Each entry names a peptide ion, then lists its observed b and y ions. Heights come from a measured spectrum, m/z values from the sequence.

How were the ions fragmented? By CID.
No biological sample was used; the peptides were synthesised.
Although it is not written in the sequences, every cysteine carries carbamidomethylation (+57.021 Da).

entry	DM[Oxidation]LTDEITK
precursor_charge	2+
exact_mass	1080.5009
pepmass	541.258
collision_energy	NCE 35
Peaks
248.160/18 "y(2)"
263.070/46 "b(2)"
303.161/1 "y(5)^2"
361.245/7 "y(3)"
376.154/20 "b(3)"
410.227/2 "y(7)^2"
477.201/10 "b(4)"
483.744/9 "y(8)^2"
490.287/9 "y(4)"
592.228/4 "b(5)"
605.314/31 "y(5)"
706.362/91 "y(6)"
721.271/5 "b(6)"
819.446/100 "y(7)"
834.355/11 "b(7)"
935.403/8 "b(8)"
966.481/2 "y(8)"

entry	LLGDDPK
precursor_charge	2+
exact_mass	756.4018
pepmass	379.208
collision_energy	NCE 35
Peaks
147.113/4 "y(1)"
227.175/37 "b(2)"
244.166/64 "y(2)"
266.124/2 "y(5)^2"
284.197/24 "b(3)"
322.666/6 "y(6)^2"
359.193/2 "y(3)"
399.224/2 "b(4)"
474.219/37 "y(4)"
514.251/67 "b(5)"
531.241/100 "y(5)"
611.304/6 "b(6)"
644.325/10 "y(6)"

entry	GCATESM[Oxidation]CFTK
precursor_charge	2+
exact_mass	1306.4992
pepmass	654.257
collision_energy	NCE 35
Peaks
218.059/14 "b(2)"
248.160/13 "y(2)"
289.096/18 "b(3)"
390.144/14 "b(4)"
395.167/12 "y(6)^2"
395.229/12 "y(3)"
510.212/4 "y(8)^2"
519.187/18 "b(5)"
545.731/19 "y(9)^2"
555.260/29 "y(4)"
606.219/5 "b(6)"
625.746/26 "y(10)^2"
702.295/21 "y(5)"
753.254/8 "b(7)"
789.327/100 "y(6)"
913.285/6 "b(8)"
918.370/73 "y(7)"
1019.417/96 "y(8)"
1060.353/17 "b(9)"
1090.454/72 "y(9)"
1161.401/20 "b(10)"
1250.485/1 "y(10)"

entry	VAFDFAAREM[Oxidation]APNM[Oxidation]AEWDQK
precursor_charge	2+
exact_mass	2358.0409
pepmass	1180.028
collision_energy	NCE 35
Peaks
390.198/6 "y(3)"
433.208/3 "b(4)"
576.278/30 "y(4)"
580.277/3 "b(5)"
613.287/1 "b(11)^2"
651.314/2 "b(6)"
705.320/15 "y(5)"
718.835/1 "b(13)^2"
722.351/7 "b(7)"
741.305/1 "y(12)^2"
776.357/15 "y(6)"
819.356/2 "y(13)^2"
854.875/4 "y(14)^2"
878.452/26 "b(8)"
890.393/6 "y(15)^2"
892.393/5 "b(16)^2"
923.393/11 "y(7)"
963.927/80 "y(16)^2"
985.432/2 "b(17)^2"
1007.495/30 "b(9)"
1021.441/16 "y(17)^2"
1037.436/4 "y(8)"
1042.946/9 "b(18)^2"
1094.975/13 "y(18)^2"
1106.975/19 "b(19)^2"
1130.494/7 "y(19)^2"
1134.488/63 "y(9)"
1154.530/51 "b(10)"
1205.526/22 "y(10)"
1225.567/100 "b(11)"
1322.620/5 "b(12)"
1352.561/11 "y(11)"
1436.663/12 "b(13)"
1481.604/9 "y(12)"
1583.698/12 "b(14)"
1637.705/9 "y(13)"
1654.735/16 "b(15)"
1708.742/6 "y(14)"
1779.779/3 "y(15)"
1783.778/36 "b(16)"
1969.857/10 "b(17)"

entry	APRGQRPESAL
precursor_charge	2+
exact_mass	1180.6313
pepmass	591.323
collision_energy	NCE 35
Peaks
169.097/1 "b(2)"
203.139/4 "y(2)"
290.171/5 "y(3)"
325.198/7 "b(3)"
333.693/14 "b(6)^2"
382.220/9 "b(4)"
419.214/3 "y(4)"
429.227/3 "y(8)^2"
446.741/61 "b(8)^2"
490.257/21 "b(9)^2"
507.278/38 "y(9)^2"
510.278/11 "b(5)"
516.266/57 "y(5)"
525.776/100 "b(10)^2"
555.804/12 "y(10)^2"
666.379/13 "b(6)"
672.367/6 "y(6)"
763.432/1 "b(7)"
800.426/4 "y(7)"
857.448/32 "y(8)"
892.475/1 "b(8)"
979.507/3 "b(9)"
1013.549/1 "y(9)"
1050.544/4 "b(10)"

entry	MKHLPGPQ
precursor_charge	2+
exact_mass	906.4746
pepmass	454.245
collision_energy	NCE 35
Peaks
147.076/4 "y(1)"
244.129/21 "y(2)"
260.143/9 "b(2)"
301.151/8 "y(3)"
304.173/1 "b(5)^2"
324.677/3 "y(6)^2"
332.684/1 "b(6)^2"
381.210/13 "b(7)^2"
388.724/11 "y(7)^2"
397.202/7 "b(3)"
398.203/100 "y(4)"
510.286/54 "b(4)"
511.287/27 "y(5)"
607.338/8 "b(5)"
648.346/15 "y(6)"
664.360/5 "b(6)"
761.413/3 "b(7)"
776.441/3 "y(7)"

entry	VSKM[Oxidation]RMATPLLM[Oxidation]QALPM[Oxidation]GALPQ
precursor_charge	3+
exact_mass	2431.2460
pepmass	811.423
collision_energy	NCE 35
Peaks
244.129/7 "y(2)"
357.213/1 "y(3)"
375.193/1 "b(6)^2"
410.712/1 "b(7)^2"
428.250/1 "y(4)"
461.236/1 "b(8)^2"
462.238/1 "b(4)"
485.272/1 "y(5)"
509.762/1 "b(9)^2"
566.304/1 "b(10)^2"
618.339/1 "b(5)"
622.846/1 "b(11)^2"
632.307/1 "y(6)"
696.364/1 "b(12)^2"
729.360/3 "y(7)"
760.393/2 "b(13)^2"
795.912/4 "b(14)^2"
820.417/1 "b(7)"
842.444/1 "y(8)"
852.454/5 "b(15)^2"
913.481/1 "y(9)"
921.464/1 "b(8)"
974.498/2 "b(17)^2"
1003.009/1 "b(18)^2"
1018.517/1 "b(9)"
1038.527/11 "b(19)^2"
1041.540/1 "y(10)"
1059.533/1 "y(19)^2"
1095.069/100 "b(20)^2"
1123.580/1 "y(20)^2"
1131.601/1 "b(10)"
1143.596/2 "b(21)^2"
1188.575/1 "y(11)"
1244.685/1 "b(11)"
1301.659/1 "y(12)"
1391.721/1 "b(12)"
1511.796/1 "y(14)"
1612.844/1 "y(15)"
1703.901/1 "b(15)"
1971.022/1 "y(18)"

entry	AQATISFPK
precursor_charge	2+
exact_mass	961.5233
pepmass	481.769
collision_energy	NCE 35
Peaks
147.113/1 "y(1)"
200.103/35 "b(2)"
239.637/1 "y(4)^2"
244.166/13 "y(2)"
271.140/14 "b(3)"
296.179/1 "y(5)^2"
372.188/4 "b(4)"
382.221/1 "y(7)^2"
391.234/10 "y(3)"
446.250/7 "y(8)^2"
478.266/1 "y(4)"
485.272/1 "b(5)"
572.304/3 "b(6)"
591.350/9 "y(5)"
692.398/31 "y(6)"
719.372/2 "b(7)"
763.435/100 "y(7)"
816.425/1 "b(8)"
891.493/1 "y(8)"

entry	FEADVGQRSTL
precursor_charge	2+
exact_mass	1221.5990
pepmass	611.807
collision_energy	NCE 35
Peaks
233.150/8 "y(2)"
277.118/35 "b(2)"
320.182/3 "y(3)"
331.185/1 "y(6)^2"
348.155/16 "b(3)"
438.233/2 "y(8)^2"
452.220/7 "b(8)^2"
463.182/26 "b(4)"
473.751/14 "y(9)^2"
476.283/19 "y(4)"
495.736/22 "b(9)^2"
538.273/8 "y(10)^2"
546.259/54 "b(10)^2"
562.251/41 "b(5)"
604.341/9 "y(5)"
619.272/1 "b(6)"
661.363/100 "y(6)"
747.331/5 "b(7)"
760.431/29 "y(7)"
875.458/24 "y(8)"
903.432/9 "b(8)"
946.495/55 "y(9)"
990.464/16 "b(9)"
1075.538/1 "y(10)"

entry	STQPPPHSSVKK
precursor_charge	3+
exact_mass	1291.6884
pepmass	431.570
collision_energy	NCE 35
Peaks
147.113/1 "y(1)"
189.087/5 "b(2)"
231.158/1 "y(4)^2"
275.208/3 "y(2)"
317.146/2 "b(3)"
343.203/5 "y(6)^2"
373.185/5 "b(7)^2"
414.198/100 "b(4)"
440.256/11 "y(8)^2"
460.217/4 "b(9)^2"
461.308/1 "y(4)"
488.782/73 "y(9)^2"
511.251/6 "b(5)"
552.812/26 "y(10)^2"
573.799/2 "b(11)^2"
685.399/1 "y(6)"
976.557/1 "y(9)"
1018.495/2 "b(10)"

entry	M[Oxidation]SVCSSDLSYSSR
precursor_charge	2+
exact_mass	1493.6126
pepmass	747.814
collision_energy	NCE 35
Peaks
235.075/9 "b(2)"
262.151/4 "y(2)"
334.143/29 "b(3)"
349.183/21 "y(3)"
414.198/1 "y(7)^2"
494.174/10 "b(4)"
501.230/1 "y(9)^2"
512.246/29 "y(4)"
581.206/9 "b(5)"
581.246/9 "y(10)^2"
599.278/54 "y(5)"
630.780/10 "y(11)^2"
668.238/3 "b(6)"
674.296/6 "y(12)^2"
712.362/23 "y(6)"
783.265/10 "b(7)"
827.389/20 "y(7)"
896.349/13 "b(8)"
914.421/32 "y(8)"
983.381/11 "b(9)"
1001.453/58 "y(9)"
1146.444/7 "b(10)"
1161.484/100 "y(10)"
1233.476/3 "b(11)"
1260.552/17 "y(11)"
1320.508/1 "b(12)"
1347.584/4 "y(12)"

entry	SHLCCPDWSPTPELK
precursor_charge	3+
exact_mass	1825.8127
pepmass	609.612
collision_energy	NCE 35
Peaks
195.123/1 "y(3)^2"
225.098/2 "b(2)"
260.197/8 "y(2)"
294.174/1 "y(5)^2"
329.625/1 "b(5)^2"
338.182/1 "b(3)"
342.700/27 "y(6)^2"
386.216/10 "y(7)^2"
389.239/2 "y(3)"
435.665/8 "b(7)^2"
479.256/11 "y(8)^2"
486.292/12 "y(4)"
498.213/3 "b(4)"
528.705/44 "b(8)^2"
536.769/4 "y(9)^2"
572.221/100 "b(9)^2"
585.295/13 "y(10)^2"
587.340/12 "y(5)"
620.747/3 "b(10)^2"
658.244/9 "b(5)"
665.311/3 "y(11)^2"
671.271/7 "b(11)^2"
684.393/68 "y(6)"
719.798/3 "b(12)^2"
745.326/1 "y(12)^2"
755.296/1 "b(6)"
771.425/27 "y(7)"
784.319/6 "b(13)^2"
801.868/2 "y(13)^2"
840.861/24 "b(14)^2"
870.323/9 "b(7)"
870.398/9 "y(14)^2"
957.504/8 "y(8)"
1056.403/6 "b(8)"
1072.531/6 "y(9)"
1143.435/6 "b(9)"

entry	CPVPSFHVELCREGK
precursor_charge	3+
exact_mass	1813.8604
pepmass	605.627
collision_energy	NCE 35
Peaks
204.134/2 "y(2)"
245.143/1 "y(4)^2"
258.091/2 "b(2)"
325.158/1 "y(5)^2"
333.177/1 "y(3)"
357.159/17 "b(3)"
381.700/1 "y(6)^2"
413.189/3 "b(7)^2"
446.221/1 "y(7)^2"
454.212/2 "b(4)"
462.723/2 "b(8)^2"
489.278/1 "y(4)"
495.755/3 "y(8)^2"
527.245/2 "b(9)^2"
541.244/1 "b(5)"
564.285/3 "y(9)^2"
583.787/3 "b(10)^2"
637.819/1 "y(10)^2"
649.309/2 "y(5)"
663.802/1 "b(11)^2"
681.335/5 "y(11)^2"
688.312/2 "b(6)"
729.862/100 "y(12)^2"
741.853/1 "b(12)^2"
762.393/2 "y(6)"
779.396/24 "y(13)^2"
806.374/5 "b(13)^2"
825.371/2 "b(7)"
827.922/10 "y(14)^2"
834.885/3 "b(14)^2"
891.435/4 "y(7)"
924.440/1 "b(8)"
990.504/2 "y(8)"
1053.482/1 "b(9)"
1127.563/1 "y(9)"
1166.566/1 "b(10)"
1274.631/1 "y(10)"
1326.597/1 "b(11)"
1361.663/1 "y(11)"